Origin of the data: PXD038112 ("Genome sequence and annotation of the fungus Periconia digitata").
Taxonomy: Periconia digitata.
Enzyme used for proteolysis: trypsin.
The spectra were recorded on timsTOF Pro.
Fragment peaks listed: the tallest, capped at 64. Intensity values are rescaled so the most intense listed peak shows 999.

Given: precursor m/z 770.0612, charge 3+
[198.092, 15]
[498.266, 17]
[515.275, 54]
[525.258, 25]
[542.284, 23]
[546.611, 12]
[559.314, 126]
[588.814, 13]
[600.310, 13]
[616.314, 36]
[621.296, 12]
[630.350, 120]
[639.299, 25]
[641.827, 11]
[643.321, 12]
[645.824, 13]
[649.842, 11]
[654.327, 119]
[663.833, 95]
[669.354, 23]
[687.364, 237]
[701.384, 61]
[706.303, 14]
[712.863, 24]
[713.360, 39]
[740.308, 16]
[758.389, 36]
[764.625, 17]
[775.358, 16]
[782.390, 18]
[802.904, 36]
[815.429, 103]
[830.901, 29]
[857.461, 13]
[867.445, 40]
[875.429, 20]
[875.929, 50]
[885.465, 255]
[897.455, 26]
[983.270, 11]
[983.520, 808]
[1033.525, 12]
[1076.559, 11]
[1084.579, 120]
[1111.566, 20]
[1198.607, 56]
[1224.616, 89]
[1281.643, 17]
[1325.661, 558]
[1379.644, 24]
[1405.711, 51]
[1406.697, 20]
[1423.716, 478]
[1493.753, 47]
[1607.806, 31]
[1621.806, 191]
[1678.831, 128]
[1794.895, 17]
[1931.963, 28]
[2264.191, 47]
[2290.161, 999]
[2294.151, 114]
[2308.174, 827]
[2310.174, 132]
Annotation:
  515.275 b5
  542.284 y5-NH3
  559.314 y5
  616.314 b6
  630.350 y6
  654.327 b13-H2O++
  663.833 y13++
  669.354 b7-H2O
  687.364 b7
  701.384 y7
  802.904 y16-NH3++
  815.429 y8
  830.901 b17-H2O++
  857.461 a9
  867.445 b9-H2O
  875.429 b18++
  885.465 b9
  897.455 y18++
  983.520 y10
  1084.579 y11
  1198.607 y12
  1224.616 b12
  1325.661 b13
  1405.711 b14-NH3
  1406.697 y14-NH3
  1423.716 y14
  1493.753 b15
  1607.806 b16
  1621.806 y16
  1678.831 b17
  2308.174 precursor
Putative peptide: KADSITAPTPQNTPANAAPISSR
Estimated confidence: high
Chemical formula: C97H162N30O35
Share of listed intensity explained: 72%
Bond coverage: 12 of 22
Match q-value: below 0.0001
Protein: Nucleosome assembly protein (PDIGIT_LOCUS6380, A0A9W4UE43)